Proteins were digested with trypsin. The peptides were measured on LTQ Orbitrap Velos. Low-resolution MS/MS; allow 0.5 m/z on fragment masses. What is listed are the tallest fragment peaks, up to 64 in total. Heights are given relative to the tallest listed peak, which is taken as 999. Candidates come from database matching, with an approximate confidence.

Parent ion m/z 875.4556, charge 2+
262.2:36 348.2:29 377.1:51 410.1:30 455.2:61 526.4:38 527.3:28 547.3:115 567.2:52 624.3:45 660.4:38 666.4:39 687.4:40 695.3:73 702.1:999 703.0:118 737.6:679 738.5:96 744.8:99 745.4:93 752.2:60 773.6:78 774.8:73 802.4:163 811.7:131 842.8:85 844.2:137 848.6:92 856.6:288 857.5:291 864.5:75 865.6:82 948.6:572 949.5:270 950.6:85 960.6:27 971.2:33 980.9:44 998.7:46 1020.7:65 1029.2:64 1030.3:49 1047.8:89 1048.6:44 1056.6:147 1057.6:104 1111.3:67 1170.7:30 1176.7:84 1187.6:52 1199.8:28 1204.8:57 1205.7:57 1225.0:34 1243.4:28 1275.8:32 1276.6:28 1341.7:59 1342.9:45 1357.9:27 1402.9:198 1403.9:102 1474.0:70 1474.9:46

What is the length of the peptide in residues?
16 residues.

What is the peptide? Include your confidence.
  YIAPEEVPVQYGGLSK [almost certain]

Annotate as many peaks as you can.
| m/z | ion |
|---|---|
| 348.2 | b3 |
| 624.3 | y6 |
| 702.1 | y13 2+ |
| 737.6 | y14 2+ |
| 802.4 | b7 |
| 948.6 | y9 |
| 949.5 | y9 isotope |
| 998.7 | b9 |
| 1047.8 | y10 |
| 1048.6 | y10 isotope |
| 1176.7 | y11 |
| 1402.9 | y13 |
| 1403.9 | y13 isotope |
| 1474.0 | y14 |
| 1474.9 | y14 isotope |

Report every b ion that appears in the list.
b3, b7 and b9.

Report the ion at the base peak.
Ion: y13 2+. m/z: 702.1. Corresponds to the last 13 residues (PEEVPVQYGGLSK), charge 2+.

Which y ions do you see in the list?
y6, y9, y10, y11, y13 and y14.